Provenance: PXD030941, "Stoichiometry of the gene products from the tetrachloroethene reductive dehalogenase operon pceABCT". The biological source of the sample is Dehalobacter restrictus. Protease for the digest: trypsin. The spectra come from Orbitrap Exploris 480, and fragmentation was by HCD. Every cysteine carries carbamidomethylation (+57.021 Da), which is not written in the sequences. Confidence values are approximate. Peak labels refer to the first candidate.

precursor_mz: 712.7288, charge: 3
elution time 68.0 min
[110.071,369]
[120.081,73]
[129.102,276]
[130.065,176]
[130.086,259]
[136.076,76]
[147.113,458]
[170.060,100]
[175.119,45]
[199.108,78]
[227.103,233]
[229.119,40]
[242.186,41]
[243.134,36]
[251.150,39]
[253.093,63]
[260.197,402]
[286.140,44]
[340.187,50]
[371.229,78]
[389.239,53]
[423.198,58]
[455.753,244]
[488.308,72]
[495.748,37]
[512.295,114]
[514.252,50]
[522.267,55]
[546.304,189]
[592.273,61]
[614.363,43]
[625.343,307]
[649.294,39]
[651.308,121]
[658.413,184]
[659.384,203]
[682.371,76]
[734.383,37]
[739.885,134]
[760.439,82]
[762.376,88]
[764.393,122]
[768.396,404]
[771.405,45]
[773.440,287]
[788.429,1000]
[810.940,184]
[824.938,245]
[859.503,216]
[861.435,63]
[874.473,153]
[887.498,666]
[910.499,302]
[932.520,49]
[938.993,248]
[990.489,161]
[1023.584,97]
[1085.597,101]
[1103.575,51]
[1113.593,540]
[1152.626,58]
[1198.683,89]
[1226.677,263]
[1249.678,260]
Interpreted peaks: 110.071 (H immonium); 120.081 (F immonium); 129.102 (y1-H2O); 130.086 (y1-NH3); 147.113 (y1); 199.108 (internal PE-CO); 227.103 (internal PE); 229.119 (internal EV); 242.186 (y2-H2O); 243.134 (internal EL); 251.150 (internal IH); 253.093 (internal HD); 260.197 (y2); 286.140 (internal DGI); 340.187 (internal PEI); 371.229 (y3-H2O); 389.239 (y3); 423.198 (internal IHDG); 455.753 (y8++); 488.308 (y4); 512.295 (y9++); 546.304 (b4); 592.273 (internal PEIHD); 625.343 (y11++); 649.294 (internal PEIHDG); 658.413 (y6); 659.384 (b5); 682.371 (b11++); 739.885 (b12++); 760.439 (a6); 768.396 (b13++); 771.405 (b6-NH3); 773.440 (y7); 788.429 (b6); 824.938 (b14++); 859.503 (a7); 874.473 (b15++); 887.498 (b7); 910.499 (y8); 938.993 (b16++); 1023.584 (y9); 1085.597 (a9); 1113.593 (b9); 1152.626 (y10); 1198.683 (a10); 1226.677 (b10); 1249.678 (y11)
First choice: RLFELEVPEIHDGIVEIK (low, 50%) or RLFELEVPEIHDGLVEIK (low, 50%)
The I/L forms fit the peaks equally well.